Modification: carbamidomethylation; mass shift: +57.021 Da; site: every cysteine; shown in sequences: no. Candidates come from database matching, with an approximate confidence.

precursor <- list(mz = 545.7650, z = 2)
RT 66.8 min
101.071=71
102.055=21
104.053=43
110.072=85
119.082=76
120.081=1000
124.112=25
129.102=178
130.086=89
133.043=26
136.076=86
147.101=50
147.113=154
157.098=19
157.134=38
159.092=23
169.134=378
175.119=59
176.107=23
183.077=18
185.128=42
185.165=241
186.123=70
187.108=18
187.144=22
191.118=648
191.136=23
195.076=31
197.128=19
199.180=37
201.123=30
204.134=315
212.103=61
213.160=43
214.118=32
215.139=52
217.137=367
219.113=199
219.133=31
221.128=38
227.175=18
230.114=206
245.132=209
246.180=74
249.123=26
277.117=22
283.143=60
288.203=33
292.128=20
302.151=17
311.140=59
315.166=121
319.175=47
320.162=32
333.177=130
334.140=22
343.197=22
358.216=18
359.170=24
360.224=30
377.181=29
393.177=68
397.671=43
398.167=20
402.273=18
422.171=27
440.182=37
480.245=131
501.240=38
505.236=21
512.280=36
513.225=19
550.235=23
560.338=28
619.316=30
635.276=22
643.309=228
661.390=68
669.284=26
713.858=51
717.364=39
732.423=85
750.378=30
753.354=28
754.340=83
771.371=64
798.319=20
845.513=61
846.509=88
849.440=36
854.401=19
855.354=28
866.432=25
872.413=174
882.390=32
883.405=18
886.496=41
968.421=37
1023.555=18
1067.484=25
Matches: {"AFTQYFEGK": 0.99}
Modifications: none
Intensity explained: 58%
Bonds covered: 7 of 8
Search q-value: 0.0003
Protein match: AAA+ ATPase domain-containing protein (CHLRE_16g685450v5, A0A2K3CUR8)
Neutral mass: 1089.515 Da
Peak identities: immonium Q = 101.071; immonium E = 102.055; immonium F = 120.081; y1-18 = 129.102; y1-17 = 130.086; immonium Y = 136.076; y1 = 147.113; y2-18 = 186.123; y2-17 = 187.108; a2 = 191.118; y2 = 204.134; int TQ-18 = 212.103; b2 = 219.113; int FT-28 = 221.128; int TQ = 230.114; int FT = 249.123; int FE = 277.117; int YF-28 = 283.143; int QY = 292.128; b3-18 = 302.151; int YF = 311.140; y3-18 = 315.166; b3 = 320.162; y3 = 333.177; int FEG = 334.140; y6-18^2 = 377.181; int TQY = 393.177; int YFE-18 = 422.171; int YFE = 440.182; y4 = 480.245; y8-18^2 = 501.240; y5 = 643.309; y6-18 = 753.354; y6-17 = 754.340; y6 = 771.371; y7-18 = 854.401; y7 = 872.413

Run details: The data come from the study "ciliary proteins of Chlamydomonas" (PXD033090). The sample analysed here came from Chlamydomonas reinhardtii. Sample details: strain: 21gr (CC-1690, mt+); genotype: wild type; material: cilia. Cleavage enzyme: trypsin. Setup: Q Exactive HF, HCD.